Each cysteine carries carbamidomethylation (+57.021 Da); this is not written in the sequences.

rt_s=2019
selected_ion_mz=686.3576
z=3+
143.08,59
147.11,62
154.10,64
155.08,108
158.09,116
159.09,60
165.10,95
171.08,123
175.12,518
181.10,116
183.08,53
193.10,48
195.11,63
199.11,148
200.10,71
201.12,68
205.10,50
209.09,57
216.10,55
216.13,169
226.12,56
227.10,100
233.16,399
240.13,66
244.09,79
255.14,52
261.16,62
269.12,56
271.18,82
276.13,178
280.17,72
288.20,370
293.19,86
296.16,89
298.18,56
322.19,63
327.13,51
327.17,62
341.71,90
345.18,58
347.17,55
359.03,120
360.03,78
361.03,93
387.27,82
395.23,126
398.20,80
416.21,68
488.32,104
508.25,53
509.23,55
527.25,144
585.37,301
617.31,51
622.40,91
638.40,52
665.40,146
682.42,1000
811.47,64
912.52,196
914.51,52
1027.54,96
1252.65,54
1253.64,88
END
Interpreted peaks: y6 = 682.42 | y1 = 175.12 | a2 = 233.16 | y2 = 288.20 | y5 = 585.37 | y8 = 912.52 | int. FQ = 276.13 | int. SK = 216.13 | int. PT = 199.11 | y6-NH3 = 665.40 | int. PPTV = 395.23 | int. PT-H2O = 181.10 | y1-NH3 = 158.09 | y4 = 488.32 | int. EP = 227.10 | y9 = 1027.54 | y6²⁺ = 341.71 | int. PPT = 296.16 | y11 = 1253.64 | y5²⁺ = 293.19 | y2-NH3 = 271.18 | y3 = 387.27 | int. PTV-H2O = 280.17 | int. QA = 200.10 | int. ASKE = 416.21 | int. TV = 201.12 | y7 = 811.47 | int. PP = 195.11 | b2 = 261.16 | int. SKE-H2O = 327.17 | int. SKE = 345.18 | int. EP-H2O = 209.09 | int. PTV = 298.18 | int. FQA = 347.17
Top hit: IFQASKEPEN[+0.9840]TEPPTVIR - very strong, 98%
Precursor error: +1.6 ppm | Intensity explained: 72% | Bond coverage: 11 of 17 | Protein: Low-density lipoprotein receptor-related protein 2 (LRP2, P98164) | Residues: 2300-2317 | Stretches of unproven order: I1-F2, Q3-E7, P8-E9

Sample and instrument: Organism of origin: Homo sapiens. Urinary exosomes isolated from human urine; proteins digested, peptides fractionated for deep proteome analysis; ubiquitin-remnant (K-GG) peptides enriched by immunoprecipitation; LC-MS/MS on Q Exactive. Digestion: trypsin. The peptide ions were fragmented by HCD.